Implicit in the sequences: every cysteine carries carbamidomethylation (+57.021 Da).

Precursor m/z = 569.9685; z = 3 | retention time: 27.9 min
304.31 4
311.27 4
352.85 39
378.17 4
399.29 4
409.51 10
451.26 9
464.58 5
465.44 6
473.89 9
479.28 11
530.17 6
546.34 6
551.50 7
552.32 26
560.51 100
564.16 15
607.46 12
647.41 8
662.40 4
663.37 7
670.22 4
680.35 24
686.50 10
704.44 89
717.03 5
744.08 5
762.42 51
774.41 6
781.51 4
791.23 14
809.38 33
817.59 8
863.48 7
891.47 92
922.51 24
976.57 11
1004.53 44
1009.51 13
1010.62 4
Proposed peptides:
  RIEFTDELPKTSSGK | 99%
Formula: C74H122N20O26 | Calculated monoisotopic mass: 1706.8839 Da | Order not fixed by the main ion series: R1-E3, S12-G14
Identified fragments: 304.31: y6²⁺; 352.85: y7²⁺; 378.17: y4; 399.29: b3; 409.51: y8²⁺; 473.89: y9²⁺; 479.28: y5; 546.34: b4; 551.50: b9²⁺; 564.16: precursor-H2O³⁺; 607.46: y6; 647.41: b5; 704.44: y7; 744.08: b13-H2O²⁺; 762.42: b6; 781.51: b14²⁺; 817.59: y8; 891.47: b7; 976.57: a8; 1004.53: b8

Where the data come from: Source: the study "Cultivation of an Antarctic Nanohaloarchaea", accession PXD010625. The sample: run type: fraction series; organism: Candidatus Nanohaloarchaeum antarcticus with Halorubrum lacusprofundi (enrichment co-culture); material: cells (whole cell protein extract); extract: SDS-PAGE gel slice, in-gel trypsin digest; fraction: gel slice 52-95 kDa. Protease used: trypsin. What were the spectra measured on? Orbitrap Fusion Lumos. Expect fragment mass errors of up to 0.5 m/z.